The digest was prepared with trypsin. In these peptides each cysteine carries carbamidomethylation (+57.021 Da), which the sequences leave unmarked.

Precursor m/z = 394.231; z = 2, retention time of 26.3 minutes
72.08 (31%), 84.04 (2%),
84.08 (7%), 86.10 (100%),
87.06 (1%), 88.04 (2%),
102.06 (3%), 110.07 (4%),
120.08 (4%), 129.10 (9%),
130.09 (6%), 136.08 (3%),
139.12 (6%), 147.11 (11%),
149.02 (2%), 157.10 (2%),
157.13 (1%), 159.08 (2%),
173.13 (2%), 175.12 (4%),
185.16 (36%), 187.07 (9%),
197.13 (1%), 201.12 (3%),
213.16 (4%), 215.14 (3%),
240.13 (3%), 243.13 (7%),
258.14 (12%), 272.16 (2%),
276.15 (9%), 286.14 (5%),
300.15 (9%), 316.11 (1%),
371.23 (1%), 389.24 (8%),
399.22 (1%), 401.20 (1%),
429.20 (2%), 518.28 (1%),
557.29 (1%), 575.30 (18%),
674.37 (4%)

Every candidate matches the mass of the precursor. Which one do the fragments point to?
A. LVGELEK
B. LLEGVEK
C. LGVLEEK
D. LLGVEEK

A fits best. Counting the matched b and y ions gives 8 for A, 3 for B, 4 for C and 3 for D.

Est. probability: 99%
Explained peaks: 86.10: immonium L/I | 185.16: a2 | 72.08: immonium V | 575.30: y5 | 258.14: y2-18 | 147.11: y1 | 129.10: y1-18 | 276.15: y2 | 300.15: internal GEL | 187.07: internal GE | 389.24: y3 | 84.08: immonium K-17 | 243.13: internal EL | 130.09: y1-17 | 286.14: internal VGE | 674.37: y6 | 213.16: b2 | 215.14: internal EL-28 | 102.06: immonium E | 159.08: internal GE-28 | 157.10: internal VG | 84.04: immonium E-18 | 429.20: internal GELE | 371.23: y3-18 | 557.29: y5-18 | 518.28: y4 | 399.22: b4